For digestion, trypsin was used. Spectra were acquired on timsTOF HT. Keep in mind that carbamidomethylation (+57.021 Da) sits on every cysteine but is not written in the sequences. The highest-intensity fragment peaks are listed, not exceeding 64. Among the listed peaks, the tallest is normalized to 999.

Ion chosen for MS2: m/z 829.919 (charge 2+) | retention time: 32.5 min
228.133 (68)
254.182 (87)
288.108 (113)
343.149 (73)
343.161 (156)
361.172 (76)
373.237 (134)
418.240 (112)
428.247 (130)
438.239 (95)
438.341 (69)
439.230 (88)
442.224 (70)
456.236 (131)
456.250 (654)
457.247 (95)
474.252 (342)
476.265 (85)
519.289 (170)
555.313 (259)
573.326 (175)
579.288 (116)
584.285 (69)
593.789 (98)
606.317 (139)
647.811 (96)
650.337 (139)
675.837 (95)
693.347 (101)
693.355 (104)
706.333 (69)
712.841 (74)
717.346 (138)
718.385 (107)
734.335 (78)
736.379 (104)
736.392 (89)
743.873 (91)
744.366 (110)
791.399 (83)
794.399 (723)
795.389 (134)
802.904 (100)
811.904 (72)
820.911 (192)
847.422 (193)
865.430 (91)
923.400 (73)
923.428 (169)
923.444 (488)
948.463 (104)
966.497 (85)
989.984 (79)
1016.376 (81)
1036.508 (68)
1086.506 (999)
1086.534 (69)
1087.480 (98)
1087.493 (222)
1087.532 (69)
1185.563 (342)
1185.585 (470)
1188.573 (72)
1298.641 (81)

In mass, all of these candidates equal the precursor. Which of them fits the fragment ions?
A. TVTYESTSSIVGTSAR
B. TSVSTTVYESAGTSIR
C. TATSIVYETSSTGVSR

The answer is TATSIVYETSSTGVSR, option C. Looking at matched b and y ions, we get 0 for A, 0 for B and 16 for C.

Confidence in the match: secure
Marked peaks: 343.16 is b4-H2O, 361.17 is b4, 418.24 is y4, 456.25 is b5-H2O, 474.25 is b5, 519.29 is y5, 555.31 is b6-H2O, 573.33 is b6, 584.29 is y11-H2O 2+, 606.32 is y6, 693.35 is y13 2+, 693.36 is y7, 718.39 is b7-H2O, 736.39 is b7, 743.87 is y14 2+, 794.40 is y8, 820.91 is precursor-H2O 2+, 847.42 is b8-H2O, 865.43 is b8, 923.44 is y9, 948.46 is b9-H2O, 1086.51 is y10, 1185.59 is y11, 1298.64 is y12